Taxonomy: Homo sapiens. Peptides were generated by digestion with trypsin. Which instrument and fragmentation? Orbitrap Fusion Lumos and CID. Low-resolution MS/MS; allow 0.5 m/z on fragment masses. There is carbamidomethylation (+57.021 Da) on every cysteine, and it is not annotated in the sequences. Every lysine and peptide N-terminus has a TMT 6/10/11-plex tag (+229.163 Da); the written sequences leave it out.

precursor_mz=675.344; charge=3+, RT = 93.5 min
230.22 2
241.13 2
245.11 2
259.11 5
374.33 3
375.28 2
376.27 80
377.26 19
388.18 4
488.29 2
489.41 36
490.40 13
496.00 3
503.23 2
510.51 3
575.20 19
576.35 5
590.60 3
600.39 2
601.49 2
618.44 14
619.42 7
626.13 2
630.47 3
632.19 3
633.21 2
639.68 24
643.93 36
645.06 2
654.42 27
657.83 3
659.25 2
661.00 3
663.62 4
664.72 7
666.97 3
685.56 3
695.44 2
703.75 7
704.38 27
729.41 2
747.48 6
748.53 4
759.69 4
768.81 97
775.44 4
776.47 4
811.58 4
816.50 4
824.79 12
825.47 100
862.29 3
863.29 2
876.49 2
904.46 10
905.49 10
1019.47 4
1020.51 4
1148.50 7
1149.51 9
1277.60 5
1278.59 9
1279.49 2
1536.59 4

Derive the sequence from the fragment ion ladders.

The uncharged mass of the precursor at m/z 675.344 (3+) is 2023.010 Da.

y series from the C-terminal end, starting value H2O + H+ (19.018):
y1 376.27: +357.25 = K(+229.16)
y2 489.41: +113.14 = L/I
y3 618.44: +129.03 = E
y4 747.48: +129.04 = E
y5 876.49: +129.01 = E
From: last y ion; to: whole peptide (MH+); difference: 1147.53 = a gap of unknown composition

From a start of one proton (1.007), the b ions read from the N-terminal end:
b 775.44: +774.43 = a gap of unknown composition
b 904.46: +129.02 = E
b 1019.47: +115.01 = D
b 1148.50: +129.03 = E
b 1277.60: +129.10 = E

These singly charged ions give only part of the sequence: <gap 774.43>EDEEEELK. Mass does not tell L from I, so L stands for either.

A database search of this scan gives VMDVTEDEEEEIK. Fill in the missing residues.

Gap 774.43 -> [+229.1629]-VMDVT (774.415)
Calculated mass 2023.007 Da; observed 2023.010 Da.

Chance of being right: 0.99
Ion assignments:
y4²⁺	374.33
y1	376.27
y1 M+1	377.26
y2	489.41
y2 M+1	490.40
y6²⁺	503.23
b3 or b8²⁺	575.20
y3	618.44
y3 M+1	619.42
b9-H2O²⁺	630.47
b9²⁺	639.68
y9-H2O²⁺	666.97
b10²⁺	703.75
y4	747.48
y4 M+1	748.53
b11²⁺	768.81
b5	775.44
b12²⁺	824.79
y5	876.49
b6	904.46
b7	1019.47
b8	1148.50
b9	1277.60